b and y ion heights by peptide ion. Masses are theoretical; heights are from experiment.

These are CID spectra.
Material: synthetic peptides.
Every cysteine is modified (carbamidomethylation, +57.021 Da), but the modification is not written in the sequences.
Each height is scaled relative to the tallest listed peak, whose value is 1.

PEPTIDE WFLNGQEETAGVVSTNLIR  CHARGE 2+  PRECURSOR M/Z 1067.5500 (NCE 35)
334.155 / 0.040 (b2); 401.287 / 0.030 (y3); 447.239 / 0.030 (b3); 515.330 / 0.110 (y4);
561.282 / 0.040 (b4); 565.830 / 0.020 (y11 2+); 616.378 / 0.140 (y5); 618.303 / 0.020 (b5);
630.351 / 0.020 (y12 2+); 694.873 / 0.010 (y13 2+); 703.410 / 0.990 (y6); 746.362 / 0.060 (b6);
758.902 / 0.020 (y14 2+); 787.413 / 0.030 (y15 2+); 802.478 / 1.000 (y7); 844.434 / 0.050 (y16 2+);
875.405 / 0.060 (b7); 900.976 / 0.190 (y17 2+); 901.547 / 0.240 (y8); 958.568 / 0.840 (y9);
974.510 / 0.130 (y18 2+); 1004.447 / 0.110 (b8); 1029.605 / 0.430 (y10); 1105.495 / 0.040 (b9);
1130.653 / 0.470 (y11); 1176.532 / 0.160 (b10); 1233.553 / 0.050 (b11); 1259.695 / 0.330 (y12);
1332.622 / 0.270 (b12); 1388.738 / 0.400 (y13); 1431.690 / 0.330 (b13); 1516.797 / 0.060 (y14);
1518.722 / 0.040 (b14); 1573.818 / 0.230 (y15); 1619.770 / 0.020 (b15); 1687.861 / 0.140 (y16);
1733.813 / 0.020 (b16); 1800.945 / 0.040 (y17); 1846.897 / 0.020 (b17); 1959.981 / 0.100 (b18)

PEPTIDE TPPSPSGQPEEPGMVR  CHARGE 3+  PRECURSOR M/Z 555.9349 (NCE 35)
175.119 / 0.030 (y1); 199.108 / 0.010 (b2); 274.187 / 0.040 (y2); 280.155 / 0.310 (y5 2+);
344.676 / 0.010 (y6 2+); 405.228 / 0.020 (y3); 457.724 / 1.000 (y8 2+); 462.249 / 0.140 (y4);
480.245 / 0.100 (b5); 521.753 / 0.010 (y9 2+); 550.264 / 0.110 (y10 2+); 559.302 / 0.050 (y5);
567.277 / 0.020 (b6); 593.780 / 0.030 (y11 2+); 624.299 / 0.030 (b7); 688.345 / 0.280 (y6);
734.348 / 0.270 (y14 2+); 752.357 / 0.470 (b8); 817.387 / 0.040 (y7); 914.440 / 0.230 (y8);
978.453 / 0.030 (b10); 1107.495 / 0.100 (b11)

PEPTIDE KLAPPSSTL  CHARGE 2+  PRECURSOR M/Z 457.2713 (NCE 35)
132.102 / 0.010 (y1); 233.150 / 0.040 (y2); 242.186 / 0.050 (b2); 313.223 / 0.710 (b3);
320.182 / 0.030 (y3); 391.724 / 0.080 (b8 2+); 410.276 / 0.040 (b4); 504.266 / 0.060 (y5);
594.361 / 0.050 (b6); 601.319 / 1.000 (y6); 672.356 / 0.090 (y7); 681.393 / 0.070 (b7);
782.441 / 0.170 (b8)

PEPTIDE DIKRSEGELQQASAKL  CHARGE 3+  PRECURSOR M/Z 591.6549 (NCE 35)
229.118 / 0.091 (b2); 260.197 / 0.159 (y2); 331.234 / 0.091 (y3); 365.198 / 0.091 (b6 2+);
373.214 / 0.045 (y7 2+); 418.266 / 0.205 (y4); 429.756 / 0.068 (y8 2+); 458.230 / 0.159 (b8 2+);
489.303 / 0.364 (y5); 513.314 / 0.114 (b4); 514.772 / 0.205 (b9 2+); 522.788 / 0.045 (y10 2+);
578.801 / 0.409 (b10 2+); 600.346 / 0.273 (b5); 617.362 / 0.387 (y6); 642.831 / 0.409 (b11 2+);
678.349 / 0.273 (b12 2+); 708.876 / 0.136 (y13 2+); 721.865 / 0.296 (b13 2+); 729.389 / 0.114 (b6);
745.420 / 0.296 (y7); 757.384 / 1.000 (b14 2+); 772.923 / 0.796 (y14 2+); 786.410 / 0.023 (b7);
821.431 / 0.728 (b15 2+); 858.504 / 0.136 (y8); 915.453 / 0.136 (b8); 1028.537 / 0.136 (b9);
1044.568 / 0.068 (y10); 1156.596 / 0.045 (b10)

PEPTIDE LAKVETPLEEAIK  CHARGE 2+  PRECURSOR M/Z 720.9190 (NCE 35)
260.197 / 0.020 (y2); 313.223 / 0.100 (b3); 331.234 / 0.020 (y3); 412.292 / 0.420 (b4);
460.277 / 0.060 (y4); 541.334 / 0.210 (b5); 555.806 / 0.020 (b10 2+); 589.319 / 0.220 (y5);
591.324 / 0.040 (b11 2+); 628.858 / 1.000 (y11 2+); 642.382 / 0.200 (b6); 647.866 / 0.010 (b12 2+);
664.377 / 0.190 (y12 2+); 702.403 / 0.130 (y6); 799.456 / 0.390 (y7); 852.519 / 0.010 (b8);
900.504 / 0.460 (y8); 981.562 / 0.050 (b9); 1029.546 / 0.940 (y9); 1110.604 / 0.070 (b10);
1128.615 / 0.710 (y10); 1181.641 / 0.050 (b11); 1256.710 / 0.030 (y11); 1294.725 / 0.090 (b12)

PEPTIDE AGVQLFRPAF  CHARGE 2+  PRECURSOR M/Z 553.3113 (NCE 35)
166.086 / 0.010 (y1); 228.134 / 0.070 (b3); 237.123 / 0.010 (y2); 334.176 / 0.390 (y3);
356.193 / 0.070 (b4); 386.727 / 0.020 (b7 2+); 435.253 / 0.050 (b8 2+); 439.748 / 0.130 (y7 2+);
469.277 / 0.230 (b5); 470.772 / 0.320 (b9 2+); 489.282 / 0.100 (y8 2+); 490.277 / 0.350 (y4);
517.793 / 0.040 (y9 2+); 616.345 / 0.170 (b6); 637.346 / 0.510 (y5); 750.430 / 0.260 (y6);
772.446 / 1.000 (b7); 869.499 / 0.010 (b8); 878.488 / 0.100 (y7); 940.536 / 0.040 (b9)

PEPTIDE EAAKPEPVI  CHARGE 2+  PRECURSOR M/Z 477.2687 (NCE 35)
201.087 / 0.036 (b2); 231.170 / 0.048 (y2); 272.124 / 0.012 (b3); 313.661 / 0.012 (b6 2+);
328.223 / 0.482 (y3); 362.187 / 0.024 (b7 2+); 377.229 / 0.072 (y7 2+); 400.219 / 0.048 (b4);
411.721 / 0.277 (b8 2+); 412.747 / 0.108 (y8 2+); 457.266 / 0.024 (y4); 554.318 / 1.000 (y5);
626.314 / 0.024 (b6); 682.413 / 0.120 (y6); 723.367 / 0.012 (b7); 753.451 / 0.084 (y7);
822.436 / 0.133 (b8); 824.488 / 0.012 (y8)

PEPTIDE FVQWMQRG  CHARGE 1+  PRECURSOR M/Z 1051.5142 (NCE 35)
360.199 / 0.050 (y3); 375.203 / 0.300 (b3); 491.239 / 0.060 (y4); 561.282 / 0.410 (b4);
677.319 / 0.230 (y5); 692.323 / 0.360 (b5); 805.377 / 0.110 (y6); 820.381 / 0.160 (b6);
904.446 / 0.070 (y7); 976.482 / 1.000 (b7)

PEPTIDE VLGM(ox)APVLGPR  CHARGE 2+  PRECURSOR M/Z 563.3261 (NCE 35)
213.160 / 0.140 (b2); 270.181 / 0.060 (b3); 272.172 / 0.040 (y2); 329.193 / 0.300 (y3);
355.221 / 0.010 (y7 2+); 417.217 / 0.160 (b4); 428.739 / 0.040 (y8 2+); 442.277 / 0.150 (y4);
457.250 / 0.640 (y9 2+); 488.254 / 0.260 (b5); 513.792 / 0.370 (y10 2+); 541.346 / 0.020 (y5);
585.307 / 0.050 (b6); 638.398 / 0.770 (y6); 684.375 / 0.090 (b7); 709.436 / 0.520 (y7);
797.459 / 0.220 (b8); 854.480 / 0.030 (b9); 856.471 / 0.100 (y8); 913.492 / 1.000 (y9)

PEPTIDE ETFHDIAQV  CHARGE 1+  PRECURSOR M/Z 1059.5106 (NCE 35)
515.225 / 0.100 (b4); 630.252 / 0.390 (b5); 682.352 / 0.170 (y6); 743.336 / 0.840 (b6);
814.373 / 0.820 (b7); 829.420 / 0.150 (y7); 930.468 / 0.030 (y8); 942.432 / 1.000 (b8)